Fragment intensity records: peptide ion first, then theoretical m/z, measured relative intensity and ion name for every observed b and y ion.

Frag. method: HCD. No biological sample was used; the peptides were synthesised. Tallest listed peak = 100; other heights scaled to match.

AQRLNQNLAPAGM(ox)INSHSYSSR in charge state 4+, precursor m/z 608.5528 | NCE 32
175.119 5 y1
200.103 4 b2
262.151 2 y2
292.169 3 b5²⁺
349.183 6 y3
356.198 10 b6²⁺
356.204 10 b3
368.672 2 y6²⁺
412.188 2 y7²⁺
413.220 31 b7²⁺
469.210 6 y8²⁺
469.288 2 b4
469.762 19 b8²⁺
474.886 31 y13³⁺
505.281 4 b9²⁺
525.752 5 y9²⁺
583.331 9 b5
599.269 21 y10²⁺
599.278 21 y5
627.780 19 y11²⁺
663.299 18 y12²⁺
711.390 11 b6
711.825 100 y13²⁺
736.337 10 y6
747.344 18 y14²⁺
823.369 17 y7
825.433 31 b7
937.412 21 y8
938.517 5 b8
1009.554 17 b9
1050.496 9 y9
1085.526 2 b20²⁺
1254.553 3 y11

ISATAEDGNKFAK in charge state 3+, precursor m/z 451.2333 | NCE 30
147.113 100 y1
183.113 32 y3²⁺
201.123 56 b2
218.150 30 y2
365.218 24 y3
373.208 10 b4
390.206 9 y7²⁺
454.727 11 y8²⁺
490.246 48 y9²⁺
493.313 11 y4
540.770 97 y10²⁺
567.775 19 b11²⁺
576.288 57 y11²⁺
619.804 90 y12²⁺
664.378 46 y6
779.405 68 y7
908.447 63 y8
979.484 58 y9
1080.532 15 y10

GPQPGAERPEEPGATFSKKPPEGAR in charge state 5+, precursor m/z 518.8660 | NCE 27
155.081 59 b2
175.119 5 y1
283.140 48 b3
303.178 7 y3
313.666 49 y6²⁺
323.854 4 y9³⁺
372.877 12 y10³⁺
377.714 17 y7²⁺
380.193 5 b4
406.559 25 y11³⁺
430.238 5 y12³⁺
432.220 3 y4
441.761 4 y8²⁺
481.597 47 y14³⁺
485.277 26 y9²⁺
508.251 13 b6
510.249 14 b10²⁺
529.273 17 y5
558.812 26 y10²⁺
574.770 9 b11²⁺
599.976 12 y17³⁺
609.336 26 y11²⁺
626.326 100 y6
644.854 5 y12²⁺
651.807 16 b13²⁺
652.010 5 y18³⁺
673.365 18 y13²⁺
687.326 14 b14²⁺
695.024 12 y19³⁺
718.703 17 y20³⁺
721.891 35 y14²⁺
737.710 65 y21³⁺
754.421 13 y7
793.395 11 b8

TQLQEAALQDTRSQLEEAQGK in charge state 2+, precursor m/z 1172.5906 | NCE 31
147.113 8 y1
204.134 37 y2
230.114 100 b2
332.193 35 y3
343.198 40 b3
403.230 48 y4
471.256 20 b4
532.273 33 y5
600.299 25 b5
661.315 25 y6
671.336 19 b6
742.373 19 b7
774.399 13 y7
837.426 17 y15²⁺
855.457 16 b8
872.945 20 y16²⁺
902.458 9 y8
937.466 16 y17²⁺
971.479 14 b17²⁺
989.490 16 y9
1001.495 33 y18²⁺
1006.998 8 b18²⁺
1058.037 60 y19²⁺
1071.027 7 b19²⁺
1098.543 6 b10
1099.538 6 b20²⁺
1122.067 7 y20²⁺
1145.591 13 y10
1246.639 87 y11
1355.691 13 b12
1361.666 39 y12
1442.723 5 b13
1489.724 37 y13
1570.782 13 b14
1602.808 53 y14
1673.845 47 y15
1683.866 14 b15
1744.882 40 y16
1812.909 31 b16
1873.925 18 y17
1941.951 27 b17

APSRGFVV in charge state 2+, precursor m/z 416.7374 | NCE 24
118.086 51 y1
169.097 8 b2
217.155 17 y2
256.129 1 b3
308.664 13 b6²⁺
358.198 57 b7²⁺
381.219 96 y7²⁺
412.230 3 b4
469.252 2 b5
577.346 1 y5
616.320 57 b6
664.378 35 y6
715.389 100 b7
761.430 18 y7

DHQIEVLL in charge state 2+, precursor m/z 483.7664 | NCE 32
132.102 37 y1
245.186 23 y2
253.093 27 b2
312.143 2 b5²⁺
361.677 1 b6²⁺
381.152 53 b3
494.236 34 b4
623.278 100 b5
722.347 61 b6
835.431 5 b7

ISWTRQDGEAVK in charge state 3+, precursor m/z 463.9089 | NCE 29
147.113 11 y1
201.123 10 b2
246.181 3 y2
317.218 2 y3
444.222 1 b7²⁺
451.738 2 y8²⁺
502.262 12 y9²⁺
503.282 5 y5
572.773 1 b10²⁺
595.302 51 y10²⁺
618.309 1 y6
638.818 100 y11²⁺

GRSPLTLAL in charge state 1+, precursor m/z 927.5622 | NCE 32
203.139 12 y2
214.130 55 b2
301.162 89 b3
612.346 24 b6
627.408 32 y6
714.440 18 y7
725.430 27 b7
796.468 100 b8

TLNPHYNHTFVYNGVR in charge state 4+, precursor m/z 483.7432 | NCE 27
175.119 16 y1
215.139 36 b2
223.130 2 y4²⁺
274.187 6 y2
282.150 2 b5²⁺
304.661 8 y5²⁺
329.182 7 b3
331.209 54 y3
360.174 9 b9³⁺
409.196 7 b10³⁺
426.235 3 b4
427.730 2 y7²⁺
442.219 3 b11³⁺
445.252 96 y4
457.226 3 y11³⁺
478.253 5 y8²⁺
489.233 23 b8²⁺
502.913 46 y12³⁺
535.264 38 y13³⁺
539.757 34 b9²⁺
546.783 3 y9²⁺
573.278 42 y14³⁺
603.804 5 y10²⁺
608.315 100 y5
610.973 25 y15³⁺
613.291 41 b10²⁺
662.825 40 b11²⁺
685.336 11 y11²⁺
707.383 48 y6
744.357 7 b12²⁺
753.865 13 y12²⁺
802.392 22 y13²⁺
840.400 2 b7
854.452 27 y7
955.500 6 y8
1092.558 2 y9

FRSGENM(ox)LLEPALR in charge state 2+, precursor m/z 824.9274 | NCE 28
175.119 28 y1
288.203 4 y2
304.177 6 b2
391.209 3 b3
456.293 100 y4
577.273 12 b5
585.336 7 y5
691.316 7 b6
698.420 5 y6
811.504 6 y7
1064.519 5 b9
1072.582 13 y9
1193.562 51 b10
1345.678 9 y12
1474.736 12 b13

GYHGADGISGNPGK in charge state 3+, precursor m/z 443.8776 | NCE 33
147.113 7 y1
151.097 1 y3²⁺
204.134 7 y2
280.145 8 y6²⁺
301.122 3 b6²⁺
301.187 78 y3
329.633 2 b7²⁺
358.151 8 b3
415.172 8 b4
415.230 7 y4
429.691 2 b9²⁺
472.251 33 y5
486.210 6 b5
559.283 100 y6
601.237 8 b6
658.258 67 b7
729.389 1 y8
771.342 10 b8

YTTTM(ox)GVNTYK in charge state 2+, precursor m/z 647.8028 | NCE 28
147.113 14 y1
265.118 58 b2
310.176 17 y2
366.166 2 b3
411.224 13 y3
414.700 10 y7²⁺
465.223 24 y8²⁺
467.214 4 b4
515.747 31 y9²⁺
525.267 33 y4
566.271 15 y10²⁺
614.249 3 b5
624.335 9 y5
671.271 1 b6
681.357 67 y6
770.339 2 b7
828.392 56 y7
884.382 2 b8
929.440 57 y8
985.430 2 b9
1030.487 100 y9
1131.535 20 y10

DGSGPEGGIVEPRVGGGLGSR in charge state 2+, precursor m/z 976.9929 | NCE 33
175.119 4 y1
260.088 1 b3
262.151 1 y2
317.109 1 b4
319.172 1 y3
432.257 1 y4
478.275 19 y10²⁺
489.278 1 y5
542.797 1 y11²⁺
543.205 1 b6
546.299 1 y6
592.331 1 y12²⁺
600.226 1 b7
603.321 3 y7
648.873 1 y13²⁺
657.247 2 b8
677.383 1 y14²⁺
702.389 2 y8
705.894 22 y15²⁺
770.332 2 b9
818.942 2 y17²⁺
847.453 3 y18²⁺
869.400 2 b10
890.969 2 y19²⁺
919.479 100 y20²⁺
955.543 17 y10
998.443 5 b11
1084.586 1 y11
1183.654 1 y12
1251.596 1 b13

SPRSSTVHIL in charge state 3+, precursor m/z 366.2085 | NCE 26
132.102 21 y1
171.100 4 b3²⁺
185.092 2 b2
214.616 7 b4²⁺
241.160 1 y4²⁺
245.186 19 y2
258.132 4 b5²⁺
291.684 4 y5²⁺
308.656 1 b6²⁺
341.193 6 b3
382.245 23 y3
426.720 44 b8²⁺
428.225 10 b4
456.767 16 y8²⁺
481.313 20 y4
483.262 5 b9²⁺
505.293 100 y9²⁺
515.257 13 b5
582.361 12 y5
616.305 9 b6
715.373 68 b7
756.425 2 y7
852.432 4 b8